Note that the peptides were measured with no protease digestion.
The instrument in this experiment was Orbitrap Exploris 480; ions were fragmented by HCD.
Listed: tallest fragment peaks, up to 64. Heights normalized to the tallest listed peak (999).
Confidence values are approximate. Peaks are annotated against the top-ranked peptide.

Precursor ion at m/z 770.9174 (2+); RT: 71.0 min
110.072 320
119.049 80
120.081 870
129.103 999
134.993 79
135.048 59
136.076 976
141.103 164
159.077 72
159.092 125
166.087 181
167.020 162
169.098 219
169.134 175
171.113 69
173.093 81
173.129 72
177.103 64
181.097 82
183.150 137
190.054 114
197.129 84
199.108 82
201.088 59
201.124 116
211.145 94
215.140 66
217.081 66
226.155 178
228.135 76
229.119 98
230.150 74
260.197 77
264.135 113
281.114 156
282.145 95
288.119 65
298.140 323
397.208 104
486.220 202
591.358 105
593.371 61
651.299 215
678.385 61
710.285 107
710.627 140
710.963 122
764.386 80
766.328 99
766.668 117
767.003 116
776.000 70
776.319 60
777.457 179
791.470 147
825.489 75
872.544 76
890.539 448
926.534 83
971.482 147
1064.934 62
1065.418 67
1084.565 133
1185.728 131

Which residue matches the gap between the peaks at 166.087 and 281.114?
Difference 115.027, in line with aspartate (D) (residue mass 115.027).

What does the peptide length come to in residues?
14 residues in total.

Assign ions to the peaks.
y1+ (166.087); y2+ (281.114); y6+ (651.299); y7+ (764.386); b2+ (230.150); b5+ (591.358); b6+ (678.385); b7+ (777.457); b8+ (890.539); int. TAD (288.119); int. PTTAD (486.220); immonium F (120.081); immonium Y (136.076)

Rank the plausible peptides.
KTVYVSVLPTTADF (confidence 99%)

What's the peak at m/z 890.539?
Ion: b8+. m/z: 890.539. Corresponds to the first 8 residues (KTVYVSVL), charge 1+.

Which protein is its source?
Isoleucine--tRNA ligase, cytoplasmic (IARS1, P41252, Homo sapiens), residues 1249 to 1262.

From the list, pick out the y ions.
y1, y2, y6 and y7.

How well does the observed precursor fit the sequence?
With a calculated m/z of 770.9165, the error comes to +1.2 ppm.